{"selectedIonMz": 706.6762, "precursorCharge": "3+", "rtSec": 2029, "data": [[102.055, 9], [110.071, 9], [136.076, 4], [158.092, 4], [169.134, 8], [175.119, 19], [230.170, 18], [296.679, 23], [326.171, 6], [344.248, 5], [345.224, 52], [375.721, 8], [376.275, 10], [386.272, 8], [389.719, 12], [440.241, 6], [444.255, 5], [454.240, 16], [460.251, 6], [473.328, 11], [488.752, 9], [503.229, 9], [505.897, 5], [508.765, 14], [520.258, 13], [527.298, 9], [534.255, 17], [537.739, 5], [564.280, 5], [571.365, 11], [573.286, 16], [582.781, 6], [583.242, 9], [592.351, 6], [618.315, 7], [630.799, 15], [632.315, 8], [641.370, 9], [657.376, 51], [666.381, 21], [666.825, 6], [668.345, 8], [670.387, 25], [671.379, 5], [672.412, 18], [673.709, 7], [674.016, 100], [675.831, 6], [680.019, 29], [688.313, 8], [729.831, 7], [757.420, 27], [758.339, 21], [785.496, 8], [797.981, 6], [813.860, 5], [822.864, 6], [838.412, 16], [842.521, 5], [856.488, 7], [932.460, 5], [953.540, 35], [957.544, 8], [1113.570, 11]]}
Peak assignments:
175.12,y1
345.22,y3
460.25,y4
670.39,y6
757.42,y7
856.49,y8
953.54,y9
1113.57,y10
386.27,b1
503.23,b5²⁺
583.24,b6²⁺
158.09,y1-NH3
592.35,b3-H3PO4
296.68,b3-H3PO4²⁺
389.72,b4-H3PO4²⁺
454.24,b5-H3PO4²⁺
534.26,b6-H3PO4²⁺
582.78,b7-H3PO4²⁺
632.32,b8-H3PO4²⁺
675.83,b9-H3PO4²⁺
838.41,b12-H3PO4²⁺
674.02,precursor-H3PO4³⁺
326.17,PID internal
102.06,immonium E
110.07,immonium H
230.17,whole tag
Interpretation: [+229.1629]-RHS[+79.9663]WEC[+57.0215]PVSPIDLGR
Confidence in the match: almost certain, 99%
Modified residues: a TMT 6/10/11-plex tag on the N-terminus, phosphorylation on S3 and carbamidomethylation on C6
Elemental formula: C86[13C]4H142N26[15N]O28PS
Theoretical neutral mass: 2117.0080 Da
Precursor error: -0.6 ppm
Matched intensity: 54%
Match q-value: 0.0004
Species: Danio rerio
Precursor neutral mass: 2117.007 Da
Order not shown by the fragments: H2-E5, P10-I11, L13-G14

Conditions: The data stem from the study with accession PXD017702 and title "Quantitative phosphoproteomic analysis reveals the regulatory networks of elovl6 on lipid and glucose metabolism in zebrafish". The sample comes from Danio rerio. Experimental condition: material: liver; extract: IMAC phosphopeptide enrichment; tmt mix: wild type and elovl6 knockout livers. Digestion protease: trypsin. The spectra come from Q Exactive Plus, and fragmentation was by HCD.